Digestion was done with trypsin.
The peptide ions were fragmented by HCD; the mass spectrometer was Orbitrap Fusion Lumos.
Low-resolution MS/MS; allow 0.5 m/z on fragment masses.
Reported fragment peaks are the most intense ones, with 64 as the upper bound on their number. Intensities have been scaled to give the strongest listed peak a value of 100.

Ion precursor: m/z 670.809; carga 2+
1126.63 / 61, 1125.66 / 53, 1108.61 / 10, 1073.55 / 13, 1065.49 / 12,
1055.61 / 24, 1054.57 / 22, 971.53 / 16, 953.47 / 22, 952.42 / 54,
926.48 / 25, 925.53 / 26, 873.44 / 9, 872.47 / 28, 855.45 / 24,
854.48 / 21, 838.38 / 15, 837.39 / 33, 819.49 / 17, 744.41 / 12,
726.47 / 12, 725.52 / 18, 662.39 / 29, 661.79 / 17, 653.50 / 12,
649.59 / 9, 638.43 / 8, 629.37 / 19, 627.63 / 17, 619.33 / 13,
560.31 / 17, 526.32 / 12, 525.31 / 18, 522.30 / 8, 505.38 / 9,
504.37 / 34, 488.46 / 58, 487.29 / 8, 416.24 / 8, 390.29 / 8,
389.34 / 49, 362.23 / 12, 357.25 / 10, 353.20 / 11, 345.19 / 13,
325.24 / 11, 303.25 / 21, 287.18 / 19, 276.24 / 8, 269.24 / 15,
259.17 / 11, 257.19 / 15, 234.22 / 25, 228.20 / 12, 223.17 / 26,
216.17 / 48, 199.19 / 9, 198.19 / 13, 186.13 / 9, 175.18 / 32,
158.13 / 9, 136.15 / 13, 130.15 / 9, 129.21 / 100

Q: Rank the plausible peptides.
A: SYDRAEDDLTR (firm, 99%)

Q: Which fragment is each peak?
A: 175.18 (y1), 276.24 (y2), 389.34 (y3), 504.37 (y4), 619.33 (y5), 819.49 (y7), 488.46 (y8++), 627.63 (y10++), 522.30 (b4), 837.39 (b7), 952.42 (b8), 1065.49 (b9), 158.13 (y1-NH3), 259.17 (y2-NH3), 487.29 (y4-NH3), 1073.55 (y9-NH3), 223.17 (a2), 661.79 (parent-H2O++), 136.15 (imm. Y), 390.29 (y3 M+1), 505.38 (y4 M+1), 838.38 (b7 M+1), 953.47 (b8 M+1)